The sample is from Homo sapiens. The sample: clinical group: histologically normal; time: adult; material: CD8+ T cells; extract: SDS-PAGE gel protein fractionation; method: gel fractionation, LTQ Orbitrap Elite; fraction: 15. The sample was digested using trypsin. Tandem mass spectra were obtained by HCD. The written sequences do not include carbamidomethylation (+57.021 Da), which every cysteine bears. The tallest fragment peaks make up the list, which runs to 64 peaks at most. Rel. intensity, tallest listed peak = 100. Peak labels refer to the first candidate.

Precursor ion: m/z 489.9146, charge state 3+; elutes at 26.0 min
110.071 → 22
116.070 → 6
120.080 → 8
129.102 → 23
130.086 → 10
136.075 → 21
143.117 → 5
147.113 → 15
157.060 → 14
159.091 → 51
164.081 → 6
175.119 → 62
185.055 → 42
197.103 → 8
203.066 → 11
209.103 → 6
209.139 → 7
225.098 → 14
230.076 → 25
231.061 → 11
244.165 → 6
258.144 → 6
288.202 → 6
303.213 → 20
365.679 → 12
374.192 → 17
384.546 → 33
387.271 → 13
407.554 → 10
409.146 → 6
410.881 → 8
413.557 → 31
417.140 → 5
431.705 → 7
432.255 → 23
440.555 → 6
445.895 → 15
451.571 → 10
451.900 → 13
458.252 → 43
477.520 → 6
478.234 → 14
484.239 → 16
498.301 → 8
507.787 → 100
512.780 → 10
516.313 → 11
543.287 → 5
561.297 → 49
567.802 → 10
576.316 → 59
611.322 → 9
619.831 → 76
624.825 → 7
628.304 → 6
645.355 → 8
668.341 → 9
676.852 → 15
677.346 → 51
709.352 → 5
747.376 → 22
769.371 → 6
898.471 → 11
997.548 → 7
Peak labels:
175.119  y1 +R
288.202  y2 +I
387.271  y3 +V
516.313  y4 +E
645.355  y5 +E
458.252  y7^2 +NR
507.787  y8^2 +V
576.316  y9^2 +H
384.546  y9^3
619.831  y10^2 +S
413.557  y10^3
676.852  y11^2 +N
451.571  y11^3
230.076  b2 +N(deam)N
498.301  y4-H2O
898.471  y7-NH3
997.548  y8-NH3
567.802  y9-NH3^2
611.322  y10-NH3^2
668.341  y11-NH3^2
484.239  precursor-NH3^3
197.103  internal SH-CO
225.098  internal SH
110.071  imm(H)
Call: N(deam)NSHVNREEVIR - 50% / NN(deam)SHVNREEVIR - 45%
The site of the modification is ambiguous.
Protein: THUMP domain-containing protein 1 (THUMPD1, Q9NXG2)